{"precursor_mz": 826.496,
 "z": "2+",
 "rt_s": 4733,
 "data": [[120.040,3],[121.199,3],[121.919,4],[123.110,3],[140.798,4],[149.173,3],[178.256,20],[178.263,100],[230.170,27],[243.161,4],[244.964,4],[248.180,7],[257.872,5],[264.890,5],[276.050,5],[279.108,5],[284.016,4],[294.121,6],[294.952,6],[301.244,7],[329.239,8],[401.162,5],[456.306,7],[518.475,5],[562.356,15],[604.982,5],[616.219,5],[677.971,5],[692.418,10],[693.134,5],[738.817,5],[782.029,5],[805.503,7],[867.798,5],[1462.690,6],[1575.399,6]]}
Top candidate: (tmt)-VYSLLLGDWK(tmt)
Conf.: 90%
Mods: a TMT 6/10/11-plex tag on the N-terminus and a TMT 6/10/11-plex tag on K10
Formula: C74[13C]8H128N14[15N]2O19
Calculated monoisotopic mass: 1650.9751 Da
Explained intensity: 22%
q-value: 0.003
Order taken from the database: Y2-L4, L6-D8, W9-K10
Fragment ions:
| m/z | ion |
|---|---|
| 230.170 | cleaved tag |
| 301.244 | a1 |
| 329.239 | b1 |
| 562.356 | y2 |
| 692.418 | b4 |
| 805.503 | b5 |

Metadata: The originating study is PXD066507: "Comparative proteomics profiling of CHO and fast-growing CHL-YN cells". The sample was taken from Cricetulus griseus. The sample: tmt channels: CHO-K1-IgG cells, CHL-YN-IgG cells, lung tissue (triplicates); fraction: 23. Proteins were subjected to digestion with trypsin. Setup: Orbitrap Fusion Lumos, HCD.